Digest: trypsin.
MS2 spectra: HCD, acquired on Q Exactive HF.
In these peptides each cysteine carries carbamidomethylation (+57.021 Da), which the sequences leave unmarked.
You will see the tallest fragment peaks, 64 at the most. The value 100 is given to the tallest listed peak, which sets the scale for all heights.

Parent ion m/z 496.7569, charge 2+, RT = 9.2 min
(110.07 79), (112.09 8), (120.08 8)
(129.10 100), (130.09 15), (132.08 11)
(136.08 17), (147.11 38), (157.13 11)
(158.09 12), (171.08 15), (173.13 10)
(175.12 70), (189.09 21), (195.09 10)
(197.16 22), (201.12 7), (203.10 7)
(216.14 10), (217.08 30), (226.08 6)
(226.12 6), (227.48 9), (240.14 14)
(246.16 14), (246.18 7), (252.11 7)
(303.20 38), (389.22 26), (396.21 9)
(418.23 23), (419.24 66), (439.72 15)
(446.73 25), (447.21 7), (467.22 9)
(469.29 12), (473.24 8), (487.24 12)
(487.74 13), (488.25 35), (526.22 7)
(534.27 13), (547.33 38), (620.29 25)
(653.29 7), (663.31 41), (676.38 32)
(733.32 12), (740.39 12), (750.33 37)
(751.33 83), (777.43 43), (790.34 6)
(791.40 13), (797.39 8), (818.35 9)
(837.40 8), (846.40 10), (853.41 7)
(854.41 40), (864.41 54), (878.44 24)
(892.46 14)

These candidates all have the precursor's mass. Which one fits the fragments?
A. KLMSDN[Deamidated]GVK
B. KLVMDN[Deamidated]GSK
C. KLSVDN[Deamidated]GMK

A, peptide KLMSDN[Deamidated]GVK.

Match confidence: 99%
Fragment assignments:
y1	147.11
y2	246.18
y3	303.20
y4	418.23
y6	620.29
y7	751.33
y8	864.41
b8	846.40
y1-H2O	129.10
y1-NH3	130.09
y7-H2O	733.32
prec-NH3²⁺	488.25